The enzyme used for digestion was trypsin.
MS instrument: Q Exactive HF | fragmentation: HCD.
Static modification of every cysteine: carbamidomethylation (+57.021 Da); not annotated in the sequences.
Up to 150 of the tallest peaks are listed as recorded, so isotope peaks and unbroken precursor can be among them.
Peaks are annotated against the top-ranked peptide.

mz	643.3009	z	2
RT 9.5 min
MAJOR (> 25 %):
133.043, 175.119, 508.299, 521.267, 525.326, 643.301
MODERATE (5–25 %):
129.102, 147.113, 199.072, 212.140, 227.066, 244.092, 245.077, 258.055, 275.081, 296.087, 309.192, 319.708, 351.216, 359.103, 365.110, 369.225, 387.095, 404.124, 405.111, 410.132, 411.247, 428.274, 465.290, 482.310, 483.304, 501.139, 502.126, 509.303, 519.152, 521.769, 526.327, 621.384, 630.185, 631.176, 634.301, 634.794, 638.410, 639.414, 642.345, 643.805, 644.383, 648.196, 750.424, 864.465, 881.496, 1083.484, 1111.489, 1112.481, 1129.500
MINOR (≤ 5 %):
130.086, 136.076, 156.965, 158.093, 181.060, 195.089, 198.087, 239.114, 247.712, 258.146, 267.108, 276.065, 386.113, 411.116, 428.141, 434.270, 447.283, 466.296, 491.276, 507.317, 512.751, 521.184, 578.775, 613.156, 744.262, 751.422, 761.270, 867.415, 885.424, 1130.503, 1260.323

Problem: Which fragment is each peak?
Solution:
* 175.119 = y1
* 428.274 = y3
* 525.326 = y4
* 638.410 = y5
* 319.708 = y5 2+
* 881.496 = y7
* 521.267 = y8 2+
* 578.775 = y9 2+
* 245.077 = b2
* 405.111 = b3
* 519.152 = b4
* 648.196 = b5
* 1111.489 = b9
* 158.093 = y1-NH3
* 411.247 = y3-NH3
* 507.317 = y4-H2O
* 508.299 = y4-NH3
* 621.384 = y5-NH3
* 750.424 = y6-NH3
* 864.465 = y7-NH3
* 512.751 = y8-NH3 2+
* 227.066 = b2-H2O
* 387.095 = b3-H2O
* 501.139 = b4-H2O
* 502.126 = b4-NH3
* 630.185 = b5-H2O
* 1083.484 = a9
* 634.301 = p-H2O 2+
* 634.794 = p-NH3 2+
* 643.301 = p 2+
* 244.092 = int NE
* 275.081 = int CN
* 276.065 = int DC
* 351.216 = int PPR
* 386.113 = int CNE-H2O
* 404.124 = int CNE
* 133.043 = Imm-C(cam)
* 509.303 = y4-NH3 iso1
* 521.769 = y8 2+ iso1
* 526.327 = y4 iso1
* 639.414 = y5 iso1
* 643.805 = p 2+ iso1
* 751.422 = y6-NH3 iso1

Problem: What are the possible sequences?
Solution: EDCNELPPRR [99%]

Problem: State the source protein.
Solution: Complement factor H (CFH, P08603), residues 19 to 28.

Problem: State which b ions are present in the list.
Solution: b2, b3, b4, b5 and b9.

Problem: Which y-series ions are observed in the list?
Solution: y1, y3, y4, y5, y7, y8 and y9.